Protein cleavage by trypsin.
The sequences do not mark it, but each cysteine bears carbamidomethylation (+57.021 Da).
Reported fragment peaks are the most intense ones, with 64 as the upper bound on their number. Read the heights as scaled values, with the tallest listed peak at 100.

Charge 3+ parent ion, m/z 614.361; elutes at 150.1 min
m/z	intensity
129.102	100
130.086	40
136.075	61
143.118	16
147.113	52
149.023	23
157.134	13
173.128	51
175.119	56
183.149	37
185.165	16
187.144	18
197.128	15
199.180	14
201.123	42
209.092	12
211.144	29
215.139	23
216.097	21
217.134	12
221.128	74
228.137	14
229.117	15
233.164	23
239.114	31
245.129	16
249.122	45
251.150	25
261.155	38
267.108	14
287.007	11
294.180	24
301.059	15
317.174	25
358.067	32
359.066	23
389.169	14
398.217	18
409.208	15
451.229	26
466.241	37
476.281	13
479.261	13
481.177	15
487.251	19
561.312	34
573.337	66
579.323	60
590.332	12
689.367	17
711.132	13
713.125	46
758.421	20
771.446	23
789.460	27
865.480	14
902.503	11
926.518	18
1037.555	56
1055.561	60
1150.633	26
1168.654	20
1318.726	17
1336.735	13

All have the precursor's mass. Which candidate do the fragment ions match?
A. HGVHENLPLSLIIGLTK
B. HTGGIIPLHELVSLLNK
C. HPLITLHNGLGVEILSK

Answer: B

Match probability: 99%
Peak assignments: {"129.102": "y1-H2O", "130.086": "y1-NH3", "147.113": "y1", "216.097": "internal TGG", "239.114": "b2", "261.155": "y2", "466.241": "b5", "479.261": "internal HELV", "561.312": "b6-H2O", "579.323": "b6", "590.332": "internal PLHEL", "771.446": "b8-H2O", "789.460": "b8", "926.518": "b9", "1037.555": "b10-H2O", "1055.561": "b10", "1150.633": "b11-H2O", "1168.654": "b11", "1336.735": "b13-H2O"}